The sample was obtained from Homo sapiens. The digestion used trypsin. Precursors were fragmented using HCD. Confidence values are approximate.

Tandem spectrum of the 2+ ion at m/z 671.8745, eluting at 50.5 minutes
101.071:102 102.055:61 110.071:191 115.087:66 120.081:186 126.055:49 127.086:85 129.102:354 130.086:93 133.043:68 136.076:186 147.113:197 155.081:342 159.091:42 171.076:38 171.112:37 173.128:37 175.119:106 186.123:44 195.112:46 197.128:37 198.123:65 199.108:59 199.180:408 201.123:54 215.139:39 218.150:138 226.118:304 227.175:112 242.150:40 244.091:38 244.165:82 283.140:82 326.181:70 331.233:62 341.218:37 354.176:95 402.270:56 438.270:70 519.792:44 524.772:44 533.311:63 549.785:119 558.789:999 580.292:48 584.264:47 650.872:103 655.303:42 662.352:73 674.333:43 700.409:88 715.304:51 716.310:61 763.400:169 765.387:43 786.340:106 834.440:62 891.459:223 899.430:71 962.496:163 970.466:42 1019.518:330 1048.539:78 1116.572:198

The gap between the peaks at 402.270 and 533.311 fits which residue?
gap=131.041; residue=methionine (M); residue mass=131.040

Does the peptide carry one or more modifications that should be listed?
Modifications to report: none.

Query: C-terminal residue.
Residue: lysine (K).

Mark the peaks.
imm. E (102.06), internal-PG-CO (127.09), y1-H2O (129.10), y1-NH3 (130.09), y1 (147.11), internal-PG (155.08), a2 (199.18), y2-NH3 (201.12), y2 (218.15), internal-PGA (226.12), b2 (227.18), internal-PGAG (283.14), y3 (331.23), internal-PGAGA (354.18), y4 (402.27), y5 (533.31), y12-H2O(2+) (549.79), y12(2+) (558.79), y6 (662.35), y7 (763.40), y8 (834.44), y9 (891.46), y10 (962.50), y11 (1019.52), y12 (1116.57)

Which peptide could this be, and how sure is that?
LIPGAGATEMALAK (confident, 99%)